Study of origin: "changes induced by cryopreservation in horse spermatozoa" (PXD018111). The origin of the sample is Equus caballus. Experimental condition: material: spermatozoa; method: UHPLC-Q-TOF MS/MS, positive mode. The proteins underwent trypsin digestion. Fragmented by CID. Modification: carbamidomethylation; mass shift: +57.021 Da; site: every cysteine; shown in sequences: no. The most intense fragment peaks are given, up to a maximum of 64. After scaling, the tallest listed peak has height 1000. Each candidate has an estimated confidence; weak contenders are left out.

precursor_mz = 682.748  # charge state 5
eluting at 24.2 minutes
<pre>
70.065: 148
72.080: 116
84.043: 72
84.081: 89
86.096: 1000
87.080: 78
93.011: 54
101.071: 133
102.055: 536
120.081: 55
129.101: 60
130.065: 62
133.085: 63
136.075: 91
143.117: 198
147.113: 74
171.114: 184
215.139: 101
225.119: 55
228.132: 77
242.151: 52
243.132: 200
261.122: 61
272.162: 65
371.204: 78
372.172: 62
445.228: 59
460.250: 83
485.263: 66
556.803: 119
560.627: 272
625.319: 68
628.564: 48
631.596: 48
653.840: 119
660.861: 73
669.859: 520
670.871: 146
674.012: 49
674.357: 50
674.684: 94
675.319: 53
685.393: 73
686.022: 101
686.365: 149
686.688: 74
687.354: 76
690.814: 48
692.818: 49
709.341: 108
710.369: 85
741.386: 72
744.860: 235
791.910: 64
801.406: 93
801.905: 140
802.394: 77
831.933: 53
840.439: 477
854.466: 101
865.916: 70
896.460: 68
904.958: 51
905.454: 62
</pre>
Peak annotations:
147.11: y1 +K
371.20: y3 +HS
653.84: y11++
791.91: y13++ +YI
840.44: y14++ +P
560.63: y14+++
904.96: y15++ +E
460.25: b8++
709.34: b12++
744.86: b13++ +A
801.41: b14++ +L
865.92: b15++ +E
129.10: y1-H2O
215.14: internal LE-CO
228.13: internal IN
242.15: internal LQ
243.13: internal LE
261.12: internal PY
70.07: P immonium
84.04: E-H2O immonium
84.08: K-NH3 immonium
86.10: L/I immonium
101.07: Q immonium
102.06: E immonium
136.08: Y immonium
801.91: b14++ isotope
905.45: y15++ isotope
Possible sequences: {"KHSLPDLQYDYGALEPYINAQIMQLHHSK": 0.90}
Mods: none
Chemical formula: C154H233N41O45S
Calculated monoisotopic mass: 3408.6925 Da
Share of listed intensity explained: 57%
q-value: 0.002
Source protein: Superoxide dismutase [Mn], mitochondrial (SOD2, Q9XS41)
Location: 25-53
Protein's organism: Equus caballus
Neutral mass: 3408.704 Da
Residues the ladder does not order: K1-Q8, Y9-G12, Y17-I18, N19-H26, H27-S28